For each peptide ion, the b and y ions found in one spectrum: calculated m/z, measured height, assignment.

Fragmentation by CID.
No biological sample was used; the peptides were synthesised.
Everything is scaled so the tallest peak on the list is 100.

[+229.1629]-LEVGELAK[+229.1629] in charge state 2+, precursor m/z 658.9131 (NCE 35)
343.254 33 b1
345.223 5 y4++
376.276 36 y1
423.268 5 y6++
447.313 44 y2
472.297 100 b2
487.790 10 y7++
560.397 59 y3
571.365 74 b3
628.387 33 b4
689.440 15 y4
746.461 74 y5
757.429 46 b5
845.529 54 y6
870.513 36 b6
941.551 33 b7
974.572 59 y7

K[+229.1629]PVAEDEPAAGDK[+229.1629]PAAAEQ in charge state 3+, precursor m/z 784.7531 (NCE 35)
276.119 1 y2
313.215 1 b4++
347.156 2 y3
377.737 3 b5++
418.193 3 y4
435.250 4 b6++
455.318 2 b2
472.274 4 y7++
499.771 9 b7++
529.788 2 y8++
548.298 4 b8++
554.386 5 b3
558.298 4 y9++
583.816 8 b9++
586.283 30 y6
593.817 4 y10++
619.335 25 b10++
625.423 5 b4
629.335 3 y11++
647.846 6 b11++
677.862 38 y12++
705.359 16 b12++
742.383 8 y13++
754.466 29 b5
799.897 2 y14++
864.418 2 y15++
869.493 7 b6
883.988 100 b13++
899.936 2 y16++
932.514 2 b14++
943.541 8 y7
949.471 1 y17++
968.033 17 b15++
998.536 20 b7
1003.552 23 b16++
1039.070 9 b17++
1058.568 6 y8
1095.588 3 b8
1103.591 29 b18++
1115.589 12 y9
1166.625 3 b9
1186.627 3 y10
1237.663 3 b10
1257.664 1 y11
1354.716 4 y12

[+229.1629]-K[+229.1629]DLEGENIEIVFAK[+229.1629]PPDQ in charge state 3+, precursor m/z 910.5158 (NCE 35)
359.156 2 y3
456.209 29 y4
565.827 1 b6++
622.366 3 y9++
679.390 5 b8++
702.455 2 b2
743.911 17 b9++
800.451 34 y12++
813.467 13 y5
849.988 24 b11++
884.504 7 y6
923.522 11 b12++
944.582 1 b4
959.040 17 b13++
1014.546 1 y16++
1031.572 12 y7
1130.641 6 y8
1137.669 100 b14++
1243.725 2 y9
1244.689 1 b7
1372.767 1 y10

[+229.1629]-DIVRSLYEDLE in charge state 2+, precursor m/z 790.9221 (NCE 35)
345.197 5 b1
457.287 2 b6++
458.281 1 b2
538.819 3 b7++
557.350 1 b3
603.340 13 b8++
660.854 100 b9++
668.277 1 y5
717.396 17 b10++
913.567 1 b6
1024.495 1 y8
1076.630 1 b7
1123.563 2 y9
1205.673 1 b8
1236.647 4 y10
1320.700 1 b9

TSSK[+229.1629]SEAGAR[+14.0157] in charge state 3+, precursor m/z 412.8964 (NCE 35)
189.135 19 y1
260.172 2 y2
276.119 1 b3
302.656 3 y6++
317.193 57 y3
360.708 8 b5++
388.230 97 y4
425.229 23 b6++
460.748 8 b7++
481.285 14 y7++
489.259 1 b8++
517.273 17 y5
524.777 100 b9++
568.317 6 y9++
604.305 35 y6
633.377 4 b4

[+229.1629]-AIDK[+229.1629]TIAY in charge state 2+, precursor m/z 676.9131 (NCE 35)
301.207 9 b1
414.291 6 b2
443.792 12 b4++
494.316 51 b5++
529.318 74 b3
550.858 98 b6++
586.376 100 b7++
824.508 46 y5
939.535 9 y6
987.624 1 b5
1052.619 10 y7

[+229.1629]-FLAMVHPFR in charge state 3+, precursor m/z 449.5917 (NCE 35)
175.119 5 y1
210.124 1 y3++
278.653 23 y4++
322.187 2 y2
328.187 3 y5++
377.239 3 b1
393.708 3 y6++
419.240 100 y3
429.226 2 y7++
464.767 13 b6++
490.323 3 b2
513.294 1 b7++
556.299 31 y4
561.360 19 b3
586.828 1 b8++
655.367 6 y5
692.400 33 b4
786.408 1 y6
791.469 47 b5

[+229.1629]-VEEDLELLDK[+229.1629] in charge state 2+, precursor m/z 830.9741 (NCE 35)
329.239 12 b1
376.276 97 y1
458.281 20 b2
491.303 23 y2
587.324 17 b3
604.387 25 y3
702.351 96 b4
717.471 34 y4
815.435 17 b5
846.513 13 y5
944.477 45 b6
959.597 70 y6
1057.562 32 b7
1074.624 18 y7
1170.646 21 b8
1203.667 17 y8
1285.672 100 b9
1332.710 24 y9

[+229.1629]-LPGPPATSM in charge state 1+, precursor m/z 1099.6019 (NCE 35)
343.254 2 b1
497.328 3 b3
506.228 3 y5
603.281 49 y6
660.302 3 y7
757.355 100 y8
762.471 4 b6
863.519 7 b7
950.551 6 b8

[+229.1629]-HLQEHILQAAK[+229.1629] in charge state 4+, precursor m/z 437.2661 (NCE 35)
224.160 6 y2++
259.679 4 y3++
304.690 1 b3++
323.708 8 y4++
329.857 1 b6+++
367.229 10 b1
376.276 26 y1
380.250 2 y5++
410.238 100 b8+++
422.917 5 y9+++
447.313 22 y2
457.596 6 b10+++
480.313 3 b2
494.282 13 b6++
518.350 19 y3
550.824 39 b7++
569.843 1 y8++
608.372 1 b3
614.854 36 b8++
646.409 2 y4
650.372 35 b9++
737.414 1 b4

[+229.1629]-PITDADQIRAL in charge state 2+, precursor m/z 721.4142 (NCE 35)
359.240 2 y3
440.307 12 b2
472.324 3 y4
501.764 2 y9++
541.355 6 b3
558.306 2 y10++
600.383 68 y5
620.348 37 b9++
656.382 100 b4
715.410 1 y6
727.419 5 b5
786.447 58 y7
842.446 67 b6
901.474 6 y8
970.504 16 b7
1002.521 12 y9
1083.588 6 b8
1115.605 4 y10

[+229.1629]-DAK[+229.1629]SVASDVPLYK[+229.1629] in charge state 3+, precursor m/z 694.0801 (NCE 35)
345.197 2 b1
375.242 3 y4++
376.276 4 y1
430.766 2 b4++
480.300 4 b5++
515.818 6 b6++
539.339 10 y2
559.335 3 b7++
616.848 100 b8++
652.423 6 y3
666.382 52 b9++
714.909 4 b10++
749.476 40 y4
771.451 4 b11++
848.544 11 y5
852.982 2 b12++
868.522 5 y12++
963.571 9 y6
1050.603 2 y7
1121.640 2 y8
1232.689 2 b8
1331.757 3 b9

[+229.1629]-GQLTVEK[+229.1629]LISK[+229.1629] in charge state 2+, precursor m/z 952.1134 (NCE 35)
287.192 8 b1
376.276 46 y1
415.250 48 b2
463.308 100 y2
523.871 34 y5++
528.334 39 b3
576.392 53 y3
588.392 10 y6++
607.879 49 b7++
629.382 68 b4
637.926 15 y7++
664.421 76 b8++
688.450 24 y8++
689.476 66 y4
720.963 85 b9++
728.450 44 b5
744.992 25 y9++
764.479 40 b10++
809.021 22 y10++
857.493 88 b6
1046.734 90 y5
1175.776 91 y6
1214.751 72 b7
1274.845 53 y7
1327.835 75 b8
1375.892 68 y8
1440.919 96 b9
1488.977 33 y9
1527.951 38 b10
1617.035 7 y10